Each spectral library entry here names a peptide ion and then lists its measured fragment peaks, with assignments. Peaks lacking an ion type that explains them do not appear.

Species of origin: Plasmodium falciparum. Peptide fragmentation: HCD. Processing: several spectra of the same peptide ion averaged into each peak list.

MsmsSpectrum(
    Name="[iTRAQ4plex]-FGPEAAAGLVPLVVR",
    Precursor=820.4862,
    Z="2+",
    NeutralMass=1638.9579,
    msms=[(145.108,37,"cleaved tag"),(175.119,22,"y_1"),(242.149,10,"int AGL"),(274.187,12,"y_2"),(298.139,12,"int PEA"),(310.212,13,"int LVP"),(547.301,25,"a_4"),(566.369,27,"y_5-NH3"),(567.362,17,"y_5-NH3 isotope"),(575.295,100,"b_4"),(583.393,87,"y_5"),(618.336,15,"a_5"),(646.331,70,"b_5"),(682.459,29,"y_6"),(717.370,42,"b_6"),(788.406,16,"b_7"),(795.544,14,"y_7"),(845.429,26,"b_8"),(852.566,49,"y_8"),(923.604,49,"y_9"),(958.510,15,"b_9"),(994.638,35,"y_10"),(1065.676,26,"y_11"),(1348.786,12,"y_14")]
)
Estimated probability: 99%

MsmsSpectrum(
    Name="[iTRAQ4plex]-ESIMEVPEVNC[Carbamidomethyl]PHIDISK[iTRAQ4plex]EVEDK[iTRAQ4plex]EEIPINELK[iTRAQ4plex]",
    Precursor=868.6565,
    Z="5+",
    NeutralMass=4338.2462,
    msms=[(110.071,11,"imm. H"),(145.109,11,"cleaved tag"),(183.149,7,"int IP-CO"),(199.108,12,"int PE-CO"),(211.144,6,"int IP"),(227.103,19,"int PE"),(235.119,17,"int PH"),(274.152,8,"b_1"),(291.215,41,"y_1"),(326.171,7,"int EVP"),(343.173,5,"b_2-H2O"),(361.184,17,"b_2"),(402.247,7,"int K[iTRAQ4plex]E"),(404.299,36,"y_2"),(429.264,7,"y_6++"),(440.214,7,"int PEVN"),(446.273,20,"a_3"),(456.258,12,"b_3-H2O"),(463.231,6,"int PHID"),(474.268,37,"b_3"),(515.331,10,"y_3-H2O"),(533.343,11,"y_3"),(577.313,10,"a_4"),(600.245,5,"int PEVNC[Carbamidomethyl]"),(605.309,41,"b_4"),(630.359,6,"y_4-NH3"),(647.385,42,"y_4"),(706.356,7,"a_5"),(734.352,100,"b_5"),(750.948,12,"y_10++"),(760.469,6,"y_5"),(805.426,5,"a_6"),(833.420,54,"b_6"),(854.144,5,"y_18+++"),(857.522,55,"y_6"),(937.525,6,"y_20+++"),(969.876,16,"y_21+++"),(1059.514,5,"b_8")]
)
Estimated probability: 99%

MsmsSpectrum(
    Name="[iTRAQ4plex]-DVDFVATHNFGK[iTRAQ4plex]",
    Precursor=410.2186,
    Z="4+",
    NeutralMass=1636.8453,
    msms=[(110.072,67,"imm. H"),(145.109,12,"cleaved tag"),(221.105,3,"int TH-H2O"),(239.115,12,"int TH"),(252.111,12,"int HN"),(260.138,34,"b_1"),(273.206,4,"y_1-H2O"),(291.216,46,"y_1"),(292.142,5,"int ATH-H2O"),(310.153,7,"int ATH"),(331.211,7,"a_2"),(348.238,39,"y_2"),(359.207,17,"b_2"),(365.195,7,"y_5-NH3++"),(373.709,21,"y_5++"),(424.196,4,"int ATHN"),(424.233,4,"y_6++"),(459.752,5,"y_7++"),(474.234,100,"b_3"),(495.308,32,"y_3"),(592.325,10,"y_4-NH3"),(593.310,9,"a_4"),(609.351,36,"y_4"),(621.304,13,"b_4"),(746.411,3,"y_5")]
)
Estimated probability: 99%

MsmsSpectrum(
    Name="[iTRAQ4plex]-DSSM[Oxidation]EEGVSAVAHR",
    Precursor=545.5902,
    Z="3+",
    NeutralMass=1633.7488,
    msms=[(110.071,7,"imm. H"),(145.109,16,"cleaved tag"),(175.119,20,"y_1"),(383.215,21,"y_3"),(416.189,10,"b_3-H2O"),(482.283,31,"y_4"),(536.291,7,"y_5-NH3"),(553.321,29,"y_5"),(581.236,19,"b_4"),(640.352,100,"y_6"),(646.279,8,"b_5-CH4SO"),(710.278,16,"b_5"),(796.442,20,"y_8"),(839.323,7,"b_6"),(896.344,26,"b_7")]
)
Estimated probability: 99%

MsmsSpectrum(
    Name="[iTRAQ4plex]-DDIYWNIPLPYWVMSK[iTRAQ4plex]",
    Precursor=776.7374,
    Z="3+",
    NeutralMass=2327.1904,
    msms=[(136.076,46,"imm. Y"),(145.108,21,"cleaved tag"),(159.092,54,"imm. W"),(183.149,33,"int IP-CO"),(211.144,19,"int IP"),(228.134,10,"int NI"),(233.128,53,"int PY-CO"),(261.123,52,"int PY"),(291.214,100,"y_1"),(350.150,12,"int YW"),(375.163,84,"b_2"),(378.246,64,"y_2"),(447.202,35,"int PYW"),(488.247,91,"b_3"),(509.287,71,"y_3"),(546.270,15,"int PYWV"),(577.284,9,"int IYWN"),(608.355,44,"y_4"),(623.315,18,"a_4"),(651.310,85,"b_4"),(794.436,29,"y_5"),(809.392,9,"a_5"),(837.386,20,"b_5"),(951.431,60,"b_6"),(957.495,10,"y_6"),(1054.549,29,"y_7"),(1064.512,13,"b_7")]
)
Estimated probability: 99%